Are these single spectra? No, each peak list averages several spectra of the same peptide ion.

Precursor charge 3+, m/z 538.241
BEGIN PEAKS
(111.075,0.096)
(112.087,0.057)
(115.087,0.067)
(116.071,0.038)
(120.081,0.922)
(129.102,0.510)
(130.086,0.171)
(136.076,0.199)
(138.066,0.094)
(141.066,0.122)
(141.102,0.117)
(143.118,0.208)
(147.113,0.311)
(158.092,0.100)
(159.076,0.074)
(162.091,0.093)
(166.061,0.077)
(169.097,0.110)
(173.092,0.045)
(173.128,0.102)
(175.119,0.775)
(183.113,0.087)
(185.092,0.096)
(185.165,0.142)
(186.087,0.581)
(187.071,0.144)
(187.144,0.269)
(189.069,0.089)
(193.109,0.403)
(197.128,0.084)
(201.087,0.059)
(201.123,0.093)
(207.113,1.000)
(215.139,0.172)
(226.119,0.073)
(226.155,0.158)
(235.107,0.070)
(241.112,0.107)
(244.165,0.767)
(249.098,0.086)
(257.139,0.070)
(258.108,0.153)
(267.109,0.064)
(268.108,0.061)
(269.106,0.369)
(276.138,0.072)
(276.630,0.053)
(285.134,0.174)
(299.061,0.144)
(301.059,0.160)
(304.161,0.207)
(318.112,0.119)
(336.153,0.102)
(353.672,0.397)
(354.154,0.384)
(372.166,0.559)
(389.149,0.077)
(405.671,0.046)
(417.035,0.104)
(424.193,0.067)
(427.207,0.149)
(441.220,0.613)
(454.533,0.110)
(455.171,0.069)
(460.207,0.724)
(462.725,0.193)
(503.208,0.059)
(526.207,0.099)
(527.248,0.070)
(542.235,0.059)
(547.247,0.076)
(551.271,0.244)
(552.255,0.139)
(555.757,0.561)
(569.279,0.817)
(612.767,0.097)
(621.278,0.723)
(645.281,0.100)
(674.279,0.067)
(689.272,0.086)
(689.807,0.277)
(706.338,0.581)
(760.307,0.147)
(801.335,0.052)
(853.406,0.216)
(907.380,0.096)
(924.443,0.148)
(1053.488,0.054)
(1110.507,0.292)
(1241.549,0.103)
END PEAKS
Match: SFHMGEAFHQHER 99%
Modifications: none; Bonds covered: 11 of 12; Source protein: Alpha-D-glucose 1-phosphate phosphatase YihX (yihX, P0A8Y3); Position in protein: 37-49; Organism: Escherichia coli
What each peak is: 207.113 (a2); 120.081 (immonium F); 569.279 (y4); 175.119 (y1); 460.207 (y11+++); 621.278 (y10++); 441.220 (y3); 706.338 (y5); 555.757 (y9++); 372.166 (b3); 353.672 (y5++); 354.154 (b3-H2O); 269.106 (int HM); 1110.507 (y9); 689.807 (y11++); 551.271 (y4-H2O); 853.406 (y6); 304.161 (y2); 462.725 (y7++); 285.134 (int FH); 258.108 (int GEA); 427.207 (y6++); 924.443 (y7); 760.307 (b7); 187.071 (int GE); 552.255 (y4-NH3); 318.112 (int MGE); 241.112 (int HM-CO); 1241.549 (y10); 158.092 (y1-NH3); 612.767 (y10-NH3++); 907.380 (b8); 189.069 (int MG); 249.098 (int HE-H2O); 689.272 (b6); 389.149 (int MGEA); 547.247 (y9-NH3++); 159.076 (int GE-CO); 276.138 (y4-H2O++); 527.248 (y8++); 257.139 (int FH-CO); 235.107 (b2); 455.171 (int HMGE); 424.193 (y3-NH3); 267.109 (int HE); 201.087 (int EA); 503.208 (b4); 112.087 (immonium R-NH3); 1053.488 (y8); 276.630 (y4-NH3++); 173.092 (int EA-CO)

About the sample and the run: Taxon: Escherichia coli. Peptide fragmentation: HCD.